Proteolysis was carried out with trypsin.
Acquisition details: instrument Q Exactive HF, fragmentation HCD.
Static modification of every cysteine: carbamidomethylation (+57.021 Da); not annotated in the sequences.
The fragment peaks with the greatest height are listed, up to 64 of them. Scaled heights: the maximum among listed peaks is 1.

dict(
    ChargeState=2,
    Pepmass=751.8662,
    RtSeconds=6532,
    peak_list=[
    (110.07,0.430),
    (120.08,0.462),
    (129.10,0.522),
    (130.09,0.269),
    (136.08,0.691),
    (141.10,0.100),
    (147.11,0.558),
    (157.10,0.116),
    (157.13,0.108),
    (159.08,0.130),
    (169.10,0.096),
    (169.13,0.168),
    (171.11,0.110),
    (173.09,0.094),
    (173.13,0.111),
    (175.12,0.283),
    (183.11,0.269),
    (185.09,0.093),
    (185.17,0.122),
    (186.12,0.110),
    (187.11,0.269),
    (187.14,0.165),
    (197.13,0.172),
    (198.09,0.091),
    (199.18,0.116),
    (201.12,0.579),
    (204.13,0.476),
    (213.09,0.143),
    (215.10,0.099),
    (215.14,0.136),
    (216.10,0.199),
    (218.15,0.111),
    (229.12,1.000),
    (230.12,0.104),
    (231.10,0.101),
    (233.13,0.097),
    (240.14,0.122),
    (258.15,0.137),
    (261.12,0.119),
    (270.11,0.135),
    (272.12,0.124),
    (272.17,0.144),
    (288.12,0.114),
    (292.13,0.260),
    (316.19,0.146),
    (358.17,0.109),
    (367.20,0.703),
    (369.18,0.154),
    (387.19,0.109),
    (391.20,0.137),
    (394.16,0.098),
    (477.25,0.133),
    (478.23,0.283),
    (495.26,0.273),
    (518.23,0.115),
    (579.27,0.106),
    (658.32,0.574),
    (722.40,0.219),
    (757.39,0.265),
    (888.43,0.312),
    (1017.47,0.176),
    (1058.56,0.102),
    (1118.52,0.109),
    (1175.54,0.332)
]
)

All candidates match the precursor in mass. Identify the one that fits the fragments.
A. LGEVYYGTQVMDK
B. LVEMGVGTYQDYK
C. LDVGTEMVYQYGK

The answer is C.

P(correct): 99%
Labelled peaks: 229.12 (b2); 367.20 (y3); 136.08 (immonium Y); 201.12 (a2); 658.32 (y5); 147.11 (y1); 129.10 (y1-H2O); 204.13 (y2); 1175.54 (y10); 888.43 (y7); 478.23 (y4-NH3); 495.26 (y4); 130.09 (y1-NH3); 187.11 (y2-NH3); 757.39 (y6); 292.13 (int YQ); 1017.47 (y8); 213.09 (int TE-H2O); 258.15 (int VGT); 391.20 (int VYQ); 477.25 (y4-H2O); 159.08 (int GT); 272.12 (int DVG); 240.14 (int VGT-H2O); 157.10 (int VG); 186.12 (y2-H2O); 387.19 (int VGTE); 1118.52 (y9); 579.27 (y10-H2O++); 231.10 (int TE); 215.10 (int DV)